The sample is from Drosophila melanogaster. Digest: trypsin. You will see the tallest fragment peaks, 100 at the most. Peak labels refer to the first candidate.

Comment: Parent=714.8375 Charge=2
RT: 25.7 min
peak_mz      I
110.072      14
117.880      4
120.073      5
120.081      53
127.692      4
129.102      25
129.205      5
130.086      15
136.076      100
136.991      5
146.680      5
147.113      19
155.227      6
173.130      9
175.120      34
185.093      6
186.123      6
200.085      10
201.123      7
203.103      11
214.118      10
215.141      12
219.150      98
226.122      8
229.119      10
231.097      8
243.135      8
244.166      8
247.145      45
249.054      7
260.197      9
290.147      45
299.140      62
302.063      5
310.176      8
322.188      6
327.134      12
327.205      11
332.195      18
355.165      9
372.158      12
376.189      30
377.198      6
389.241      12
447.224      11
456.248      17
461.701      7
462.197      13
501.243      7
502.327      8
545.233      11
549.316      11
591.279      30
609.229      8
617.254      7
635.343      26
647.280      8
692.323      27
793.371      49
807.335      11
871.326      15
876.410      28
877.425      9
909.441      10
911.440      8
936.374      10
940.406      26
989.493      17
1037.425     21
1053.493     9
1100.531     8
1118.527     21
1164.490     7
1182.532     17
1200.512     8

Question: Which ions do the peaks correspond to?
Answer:
147.11,y(1)
332.20,y(3)
447.22,y(4)
591.28,y(6)
692.32,y(7)
793.37,y(8)
940.41,y(9)
1053.49,y(10)
1182.53,y(11)
247.15,b(2)
376.19,b(3)
129.10,y(1)-H2O
130.09,y(1)-NH3
201.12,y(2)-NH3
876.41,y(9)-CH4SO
461.70,y(9)-H2O 2+
462.20,y(9)-NH3 2+
989.49,y(10)-CH4SO
877.43,b(8)-H2O
219.15,a(2)
120.08,imm(F)

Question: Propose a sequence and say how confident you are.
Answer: FVELM(+15.99)TTGSDNAK
Conf.: confident

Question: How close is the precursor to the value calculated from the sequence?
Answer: Theoretical m/z 714.8374; mass error +0.1 ppm.

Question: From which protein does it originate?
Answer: Tetraspanin (Tsp42Ee, Q8SY17), residues 183 to 195.